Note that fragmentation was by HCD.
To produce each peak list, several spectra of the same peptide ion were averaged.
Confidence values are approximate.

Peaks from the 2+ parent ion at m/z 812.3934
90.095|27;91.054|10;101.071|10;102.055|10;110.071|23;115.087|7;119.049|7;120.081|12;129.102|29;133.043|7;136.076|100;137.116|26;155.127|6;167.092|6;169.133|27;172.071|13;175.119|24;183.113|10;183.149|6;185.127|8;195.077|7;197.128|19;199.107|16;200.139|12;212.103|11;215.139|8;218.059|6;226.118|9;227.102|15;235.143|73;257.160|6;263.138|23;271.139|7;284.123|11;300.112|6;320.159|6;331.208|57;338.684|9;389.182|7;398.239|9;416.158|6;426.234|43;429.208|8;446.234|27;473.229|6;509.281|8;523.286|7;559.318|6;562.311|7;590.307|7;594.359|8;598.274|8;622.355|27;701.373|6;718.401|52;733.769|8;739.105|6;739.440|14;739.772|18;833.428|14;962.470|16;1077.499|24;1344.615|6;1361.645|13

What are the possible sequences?
- YVGNIDEDGVC[Carbamidomethyl]RVK: 99%

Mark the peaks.
imm(E) (102.06), y1-H2O (129.10), imm(C(cam)) (133.04), imm(Y) (136.08), a2 (235.14), b2 (263.14), int. VGN (271.14), b3 (320.16), y8-NH3^2 (473.23), y4 (562.31), y6-NH3 (701.37), y6 (718.40), y7 (833.43), y8 (962.47), y9 (1077.50), y12-NH3 (1344.62), y12 (1361.65)

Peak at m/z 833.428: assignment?
That's y7 at m/z 833.428, in other words the last 7 residues (DGVCRVK), charge 1+.